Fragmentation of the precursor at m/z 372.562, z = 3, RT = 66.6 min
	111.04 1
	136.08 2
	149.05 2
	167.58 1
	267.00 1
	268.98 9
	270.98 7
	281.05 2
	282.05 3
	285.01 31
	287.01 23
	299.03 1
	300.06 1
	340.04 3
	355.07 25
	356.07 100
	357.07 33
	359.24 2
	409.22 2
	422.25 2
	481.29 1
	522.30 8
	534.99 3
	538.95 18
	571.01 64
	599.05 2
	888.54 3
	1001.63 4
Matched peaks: 136.08 [Imm-Y], 359.24 [y3], 481.29 [b4], 522.30 [y4], 1001.63 [y8]
First choice: NPRLIYARL
Certainty: very likely
Chemical formula: C51H86N16O12
Calculated mass: 1114.6611 Da
Bond coverage: 4 of 8
From protein: Alpha-methylacyl-CoA racemase (AMACR, Q9UHK6)
Protein's organism: Homo sapiens
Neutral mass: 1114.664 Da

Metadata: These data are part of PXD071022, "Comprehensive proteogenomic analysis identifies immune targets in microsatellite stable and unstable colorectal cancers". The sample analysed here came from Homo sapiens. Conditions of this sample: material: primary tumor tissue (colon); clinical group: colorectal adenocarcinoma; extract: HLA class I peptides (W6/32 immunoprecipitation). Was there a digestion step? No, the peptides were measured without protease treatment. Tandem mass spectra were obtained on Orbitrap Ascend.